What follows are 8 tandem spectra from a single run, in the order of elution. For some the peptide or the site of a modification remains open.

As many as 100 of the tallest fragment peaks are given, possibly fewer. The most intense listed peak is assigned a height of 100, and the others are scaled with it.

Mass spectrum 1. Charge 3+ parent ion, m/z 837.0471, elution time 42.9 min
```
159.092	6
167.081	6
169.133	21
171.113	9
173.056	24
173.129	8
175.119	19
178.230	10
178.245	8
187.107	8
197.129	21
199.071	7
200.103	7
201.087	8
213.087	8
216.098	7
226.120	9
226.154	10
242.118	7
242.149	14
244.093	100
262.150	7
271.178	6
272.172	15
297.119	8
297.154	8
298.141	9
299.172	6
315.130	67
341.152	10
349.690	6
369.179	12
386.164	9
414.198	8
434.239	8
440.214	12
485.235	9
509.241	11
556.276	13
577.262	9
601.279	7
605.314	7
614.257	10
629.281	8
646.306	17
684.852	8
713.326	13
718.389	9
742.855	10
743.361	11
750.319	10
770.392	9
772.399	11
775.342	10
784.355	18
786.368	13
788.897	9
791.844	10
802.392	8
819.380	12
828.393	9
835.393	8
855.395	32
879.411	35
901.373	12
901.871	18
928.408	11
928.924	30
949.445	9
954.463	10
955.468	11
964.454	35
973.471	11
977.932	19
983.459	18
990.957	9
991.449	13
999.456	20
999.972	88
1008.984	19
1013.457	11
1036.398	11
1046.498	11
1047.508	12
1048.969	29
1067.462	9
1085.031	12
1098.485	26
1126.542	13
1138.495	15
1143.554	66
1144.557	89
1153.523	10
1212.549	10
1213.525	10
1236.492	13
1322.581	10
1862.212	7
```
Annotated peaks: 173.06: b(2), 175.12: y(1), 200.10: internal-GAA, 216.10: a(3), 242.15: internal-AAV, 244.09: b(3), 262.15: y(2), 297.12: b(4)-H2O, 299.17: internal-LNA, 315.13: b(4), 414.20: b(5), 434.24: y(4), 485.24: b(6), 556.28: b(7), 718.39: y(7), 772.40: y(8)-NH3, 835.39: y(16)-H3PO4²⁺, 949.45: y(9), 1046.50: y(10), 1047.51: y(10) isotope, 1126.54: y(11)-NH3, 1143.55: y(11), 1144.56: y(11) isotope
Assignment: DGAAVAAVSADRDS[Phospho]PPC[Carbamidomethyl]AGLNATSR - 95%; else DGAAVAAVS[Phospho]ADRDSPPC[Carbamidomethyl]AGLNATSR - 5%
The doubt is over which residue is modified.
Chemical formula: C97H162N33O41PS | Calculated mass: 2508.1064 Da | Error: +5.2 ppm | Order not shown by the fragments: D1-G2, V8-S14, C17-A18, G19-N21, A22-T23

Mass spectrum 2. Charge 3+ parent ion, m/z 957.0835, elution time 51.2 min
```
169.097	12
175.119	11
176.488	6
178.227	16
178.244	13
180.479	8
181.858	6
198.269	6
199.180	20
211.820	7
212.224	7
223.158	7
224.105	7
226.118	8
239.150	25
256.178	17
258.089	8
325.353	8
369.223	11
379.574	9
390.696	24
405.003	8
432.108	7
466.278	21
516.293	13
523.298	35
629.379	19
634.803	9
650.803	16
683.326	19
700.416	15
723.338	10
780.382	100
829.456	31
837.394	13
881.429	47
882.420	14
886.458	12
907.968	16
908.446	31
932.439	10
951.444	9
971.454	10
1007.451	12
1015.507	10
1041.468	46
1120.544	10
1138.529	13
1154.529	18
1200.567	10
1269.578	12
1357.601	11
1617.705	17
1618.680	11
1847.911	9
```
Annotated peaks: 175.12: y(1), 239.15: b(2)-NH3, 256.18: b(2), 258.09: internal-PC[Carbamidomethyl], 369.22: y(3), 390.70: y(7)²⁺, 466.28: y(4), 516.29: b(4), 523.30: y(5), 629.38: b(5), 650.80: b(12)-H3PO4²⁺, 683.33: y(6), 700.42: b(6), 780.38: y(7), 829.46: b(7), 881.43: y(8), 1015.51: b(9), 1041.47: y(9), 1154.53: y(10), 1269.58: y(11), 1617.71: b(15)-H3PO4
Assignment: VRPYIAEGES[Phospho]DTDSDLC[Carbamidomethyl]TPC[Carbamidomethyl]GPPPR - 40%; else VRPYIAEGESDT[Phospho]DSDLC[Carbamidomethyl]TPC[Carbamidomethyl]GPPPR - 30%; else VRPYIAEGESDTDS[Phospho]DLC[Carbamidomethyl]TPC[Carbamidomethyl]GPPPR - 25%
The doubt is over which residue is modified.

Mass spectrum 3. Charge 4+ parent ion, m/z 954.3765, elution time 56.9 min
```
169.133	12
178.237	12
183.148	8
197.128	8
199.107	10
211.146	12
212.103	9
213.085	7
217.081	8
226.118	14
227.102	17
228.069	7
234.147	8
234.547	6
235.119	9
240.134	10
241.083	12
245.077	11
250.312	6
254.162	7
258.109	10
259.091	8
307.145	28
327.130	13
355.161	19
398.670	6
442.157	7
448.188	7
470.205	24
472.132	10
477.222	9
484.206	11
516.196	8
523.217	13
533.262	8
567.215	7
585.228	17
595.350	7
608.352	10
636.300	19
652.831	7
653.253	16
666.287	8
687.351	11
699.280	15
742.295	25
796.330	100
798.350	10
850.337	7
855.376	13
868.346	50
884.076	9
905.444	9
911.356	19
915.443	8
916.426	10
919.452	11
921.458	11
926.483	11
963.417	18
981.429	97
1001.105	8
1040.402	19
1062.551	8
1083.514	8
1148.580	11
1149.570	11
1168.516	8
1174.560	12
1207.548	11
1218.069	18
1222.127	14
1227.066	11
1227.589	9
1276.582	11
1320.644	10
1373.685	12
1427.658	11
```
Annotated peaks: 307.15: y(2), 327.13: internal-DPN, 355.16: internal-PEQ, 398.67: y(6)²⁺, 442.16: internal-DPND, 470.21: y(3), 484.21: internal-PEQE, 516.20: internal-EQEE, 585.23: y(4), 653.25: internal-PHSESD, 666.29: b(7), 699.28: y(5), 742.30: internal-PEQEEE, 796.33: y(6), 850.34: b(9)-H2O, 868.35: b(9), 911.36: y(7), 963.42: b(10)-H2O, 981.43: b(10), 1040.40: y(8)
Assignment: GSAPHSESDIPEQEEEILGS[Phospho]DDDEQEDPNDYC[Carbamidomethyl]K - 90%
Chemical formula: C151H225N40O72PS | Calculated mass: 3813.4633 Da | Error: +3.6 ppm | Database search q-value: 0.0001 | Organism: Mus musculus | Order not shown by the fragments: G1-E7, S8-D9, P11-Q25, C32-K33

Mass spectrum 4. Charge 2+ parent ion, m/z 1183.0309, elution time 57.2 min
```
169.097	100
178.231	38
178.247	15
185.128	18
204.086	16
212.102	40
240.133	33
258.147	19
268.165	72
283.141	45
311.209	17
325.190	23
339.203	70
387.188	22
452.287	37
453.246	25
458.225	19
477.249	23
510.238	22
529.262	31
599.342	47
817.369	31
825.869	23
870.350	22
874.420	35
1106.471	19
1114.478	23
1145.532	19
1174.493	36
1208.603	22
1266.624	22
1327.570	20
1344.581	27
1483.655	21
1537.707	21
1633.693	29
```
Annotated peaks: 240.13: b(2)-H2O, 258.15: b(2), 268.17: internal-PAV, 283.14: internal-NPA, 325.19: internal-PIN, 339.20: internal-PAVA, 387.19: b(3), 452.29: internal-PAVAL, 458.23: b(4), 529.26: b(5), 599.34: y(6), 1174.49: b(13), 1344.58: b(15)-H3PO4
Assignment: EKEAAGGNDSSGATS[Phospho]PINPAVALE - 80%; else EKEAAGGNDSSGAT[Phospho]SPINPAVALE - 10%
The doubt is over which residue is modified.
Organism: Mus musculus

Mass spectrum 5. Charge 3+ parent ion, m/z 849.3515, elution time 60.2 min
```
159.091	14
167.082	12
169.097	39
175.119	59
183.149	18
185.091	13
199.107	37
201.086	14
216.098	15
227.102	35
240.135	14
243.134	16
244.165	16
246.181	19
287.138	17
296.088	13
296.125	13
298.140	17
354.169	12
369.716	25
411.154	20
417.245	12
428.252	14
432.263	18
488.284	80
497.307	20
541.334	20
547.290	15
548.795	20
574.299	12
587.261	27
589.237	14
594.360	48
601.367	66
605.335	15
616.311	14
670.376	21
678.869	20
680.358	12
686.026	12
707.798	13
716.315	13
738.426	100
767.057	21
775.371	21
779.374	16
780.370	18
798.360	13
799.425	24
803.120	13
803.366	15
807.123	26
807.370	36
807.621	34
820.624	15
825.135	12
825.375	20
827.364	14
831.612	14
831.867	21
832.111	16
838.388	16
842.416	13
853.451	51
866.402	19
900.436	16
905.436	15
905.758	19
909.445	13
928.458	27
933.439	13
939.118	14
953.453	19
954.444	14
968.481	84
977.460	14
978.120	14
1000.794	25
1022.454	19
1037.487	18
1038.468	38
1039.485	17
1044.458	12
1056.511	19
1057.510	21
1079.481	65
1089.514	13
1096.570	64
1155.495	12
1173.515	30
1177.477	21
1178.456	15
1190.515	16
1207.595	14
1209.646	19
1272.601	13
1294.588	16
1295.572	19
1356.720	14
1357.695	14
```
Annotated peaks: 159.09: imm(W), 246.18: y(2), 428.25: b(4), 432.26: y(3), 541.33: b(5), 547.29: y(4), 589.24: y(10)-H3PO4²⁺, 616.31: y(5)-H3PO4, 670.38: b(6), 779.37: y(6)-H3PO4, 799.43: b(7), 866.40: y(7)-H3PO4, 928.46: b(8), 953.45: y(8)-H3PO4, 1039.49: b(9)-NH3, 1056.51: b(9), 1057.51: b(9) isotope, 1177.48: y(10)-H3PO4
Assignment: KVAELEEEQSQGS[Phospho]SSYS[Phospho]DWVK - 50%; else KVAELEEEQSQGSS[Phospho]SYS[Phospho]DWVK - 25%; else KVAELEEEQS[Phospho]QGSSSYS[Phospho]DWVK - 5%
The doubt is over which residue is modified.
Organism: Mus musculus

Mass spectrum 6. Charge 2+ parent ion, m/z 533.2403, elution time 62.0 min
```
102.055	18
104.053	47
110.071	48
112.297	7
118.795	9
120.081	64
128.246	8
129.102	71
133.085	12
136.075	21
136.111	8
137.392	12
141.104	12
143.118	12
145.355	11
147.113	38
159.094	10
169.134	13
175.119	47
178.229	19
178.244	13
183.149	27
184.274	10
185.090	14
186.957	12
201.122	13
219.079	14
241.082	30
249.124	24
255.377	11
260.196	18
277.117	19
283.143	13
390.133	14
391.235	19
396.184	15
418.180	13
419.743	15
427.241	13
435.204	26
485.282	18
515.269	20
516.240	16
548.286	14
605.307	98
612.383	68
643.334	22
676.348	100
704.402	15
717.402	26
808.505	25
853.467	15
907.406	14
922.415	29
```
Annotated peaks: 102.06: imm(E), 104.05: imm(M), 175.12: y(1), 241.08: b(2)-H2O, 390.13: b(3), 418.18: y(3)-NH3, 435.20: y(3), 548.29: y(4), 605.31: y(5), 676.35: y(6), 922.42: y(8)
Assignment: [Acetyl]-TDMAGLMER - 99%
Chemical formula: C42H72N12O16S2 | Calculated mass: 1064.4631 Da | Error: +2.8 ppm | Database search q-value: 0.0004 | Organism: Mus musculus | Order not shown by the fragments: D2-M3, M7-E8

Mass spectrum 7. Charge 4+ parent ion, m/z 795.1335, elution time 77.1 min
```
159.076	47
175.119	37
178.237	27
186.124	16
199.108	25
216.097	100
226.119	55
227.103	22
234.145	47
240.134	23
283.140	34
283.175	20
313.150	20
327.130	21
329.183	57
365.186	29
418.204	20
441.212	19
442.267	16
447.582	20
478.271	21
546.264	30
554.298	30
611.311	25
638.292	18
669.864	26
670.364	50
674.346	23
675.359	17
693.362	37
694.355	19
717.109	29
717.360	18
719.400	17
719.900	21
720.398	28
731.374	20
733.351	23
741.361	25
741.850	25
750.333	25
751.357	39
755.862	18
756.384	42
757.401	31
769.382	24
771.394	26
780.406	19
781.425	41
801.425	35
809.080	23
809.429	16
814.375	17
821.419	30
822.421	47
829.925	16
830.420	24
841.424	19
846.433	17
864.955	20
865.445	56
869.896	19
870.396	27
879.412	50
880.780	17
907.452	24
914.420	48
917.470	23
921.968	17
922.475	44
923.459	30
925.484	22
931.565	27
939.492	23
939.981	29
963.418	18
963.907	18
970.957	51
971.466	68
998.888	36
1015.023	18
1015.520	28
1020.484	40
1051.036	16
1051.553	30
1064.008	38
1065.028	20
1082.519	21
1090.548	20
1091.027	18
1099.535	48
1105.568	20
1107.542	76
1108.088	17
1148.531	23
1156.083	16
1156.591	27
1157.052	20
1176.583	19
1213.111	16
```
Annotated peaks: 159.08: b(2), 216.10: b(3), 226.12: internal-AGP, 234.15: y(2), 283.14: internal-GPQ, 313.15: b(4), 329.18: internal-SQL, 365.19: y(3), 441.21: b(5), 442.27: internal-SQLL, 478.27: y(4), 554.30: internal-PQSQL, 638.29: b(7)-H2O, 675.36: y(6)-H2O, 693.36: y(6), 741.36: y(26)⁴⁺, 750.33: y(13)-H3PO4²⁺, 769.38: b(8), 814.38: y(14)-H3PO4²⁺, 865.45: b(9)-NH3, 914.42: y(16)-H3PO4²⁺, 923.46: y(8), 963.42: y(16)²⁺, 970.96: y(17)-H3PO4²⁺, 971.47: y(17)-H3PO4²⁺ isotope, 1020.48: y(18)-H3PO4²⁺, 1064.01: y(19)-H3PO4²⁺, 1099.54: y(20)-H3PO4²⁺, 1107.54: y(10), 1148.53: y(20)²⁺, 1156.08: y(21)-H3PO4²⁺, 1156.59: y(21)-H3PO4²⁺ isotope
Assignment: SAGPQSQLLASVIAEKS[Phospho]RS[Phospho]PSTESQLMSK - 90%; else SAGPQSQLLASVIAEKSRS[Phospho]PS[Phospho]TESQLMSK - 5%
The doubt is over which residue is modified.
Chemical formula: C126H219N37O52P2S | Calculated mass: 3176.4826 Da | Error: +7.0 ppm | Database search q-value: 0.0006 | Organism: Mus musculus | Order not shown by the fragments: S1-A2, S6-L8, A10-I13, A14-S19, P20-S21, T22-E23, S24-Q25, S28-K29

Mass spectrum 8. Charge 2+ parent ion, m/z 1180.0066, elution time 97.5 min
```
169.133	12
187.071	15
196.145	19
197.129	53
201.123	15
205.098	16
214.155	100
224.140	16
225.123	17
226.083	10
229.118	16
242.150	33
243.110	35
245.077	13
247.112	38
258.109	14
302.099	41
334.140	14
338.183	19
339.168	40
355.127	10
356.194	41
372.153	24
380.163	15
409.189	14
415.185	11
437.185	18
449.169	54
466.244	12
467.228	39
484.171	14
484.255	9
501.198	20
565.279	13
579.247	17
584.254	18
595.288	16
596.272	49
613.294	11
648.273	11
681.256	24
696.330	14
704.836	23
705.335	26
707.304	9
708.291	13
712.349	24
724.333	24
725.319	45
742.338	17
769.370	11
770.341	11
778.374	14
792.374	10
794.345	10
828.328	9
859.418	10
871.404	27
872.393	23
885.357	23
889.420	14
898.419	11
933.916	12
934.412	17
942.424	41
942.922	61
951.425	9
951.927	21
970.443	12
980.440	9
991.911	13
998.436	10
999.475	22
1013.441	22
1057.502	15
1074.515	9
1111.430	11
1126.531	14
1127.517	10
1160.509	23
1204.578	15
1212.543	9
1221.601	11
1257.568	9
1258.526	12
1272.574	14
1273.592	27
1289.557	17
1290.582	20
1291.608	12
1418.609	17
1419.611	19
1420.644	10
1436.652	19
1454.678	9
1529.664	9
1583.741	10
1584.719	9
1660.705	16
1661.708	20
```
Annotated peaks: 214.16: a(2), 224.14: b(2)-H2O, 225.12: b(2)-NH3, 242.15: b(2), 247.11: y(2), 302.10: internal-GED, 334.14: internal-FGE, 338.18: b(3)-H2O, 339.17: b(3)-NH3, 356.19: b(3), 372.15: internal-NQE, 415.19: internal-GEDL, 449.17: internal-FGED, 466.24: b(4)-H2O, 467.23: b(4)-NH3, 484.26: b(4), 501.20: internal-NQEE, 595.29: b(5)-H2O, 596.27: b(5)-NH3, 613.29: b(5), 724.33: b(6)-H2O, 725.32: b(6)-NH3, 742.34: b(6), 871.40: b(7)-H2O, 872.39: b(7)-NH3, 889.42: b(7), 951.43: b(16)-H3PO4²⁺, 951.93: b(16)-H3PO4²⁺ isotope, 991.91: b(16)-NH3²⁺, 1057.50: b(9)-NH3, 1074.52: b(9), 1204.58: b(10)-NH3, 1221.60: b(10)
Assignment: QINQEEFKGFS[Phospho]YFGEDLMP - 98%
Chemical formula: C104H148N23O36PS | Calculated mass: 2357.9916 Da | Error: +3.0 ppm | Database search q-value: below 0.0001 | Organism: Mus musculus | Order not shown by the fragments: Q1-I2, K8-G9, S11-L17, M18-P19

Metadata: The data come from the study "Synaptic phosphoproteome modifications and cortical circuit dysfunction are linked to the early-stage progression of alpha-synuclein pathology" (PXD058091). Sample origin: Mus musculus. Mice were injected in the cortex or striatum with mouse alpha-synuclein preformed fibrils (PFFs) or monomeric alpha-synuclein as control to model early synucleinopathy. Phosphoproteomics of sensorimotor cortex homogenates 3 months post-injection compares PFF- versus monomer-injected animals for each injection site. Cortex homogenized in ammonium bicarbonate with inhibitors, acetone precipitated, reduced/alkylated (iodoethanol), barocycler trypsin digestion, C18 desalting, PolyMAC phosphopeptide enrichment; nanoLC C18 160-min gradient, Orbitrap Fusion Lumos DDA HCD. Conditions of this sample: strain: C57; material: sensorimotor cortex homogenate; treatment: alpha-synuclein preformed fibrils; time: 3 months post-injection; extract: phosphopeptide enrichment (PolyMAC). The sample was digested using trypsin. Measured on Orbitrap Fusion Lumos (HCD).